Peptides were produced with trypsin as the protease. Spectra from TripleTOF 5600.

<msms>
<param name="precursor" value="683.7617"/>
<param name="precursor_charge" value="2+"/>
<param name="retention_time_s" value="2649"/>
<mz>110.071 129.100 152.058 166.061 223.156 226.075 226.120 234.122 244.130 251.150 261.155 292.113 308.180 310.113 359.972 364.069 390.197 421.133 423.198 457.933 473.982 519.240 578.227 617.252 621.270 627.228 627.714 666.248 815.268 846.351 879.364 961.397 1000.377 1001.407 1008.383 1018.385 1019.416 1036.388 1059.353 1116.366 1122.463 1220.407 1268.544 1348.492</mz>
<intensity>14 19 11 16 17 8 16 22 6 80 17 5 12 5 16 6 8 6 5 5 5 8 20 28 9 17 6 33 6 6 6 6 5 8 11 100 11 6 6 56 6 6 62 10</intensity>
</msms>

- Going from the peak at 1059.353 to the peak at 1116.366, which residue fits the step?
  The gap amounts to 57.013; the matching residue is glycine (G) at residue mass 57.021.

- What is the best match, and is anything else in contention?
  - LHGDES[Phospho]EEENK (0.99)

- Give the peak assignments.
  imm. H 110.07 | a2 223.16 | y2-NH3 244.13 | b2 251.15 | y2 261.16 | internal HGD 310.11 | y3 390.20 | b4 423.20 | y4 519.24 | y10-H3PO4++ 578.23 | y7-H3PO4 846.35 | b9-H3PO4 1008.38 | y9-H3PO4 1018.39 | y8 1059.35 | y9 1116.37 | b10 1220.41

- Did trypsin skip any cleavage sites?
  No, none.

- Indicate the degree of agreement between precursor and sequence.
  The computed m/z is 683.7616; the error is therefore +0.2 ppm.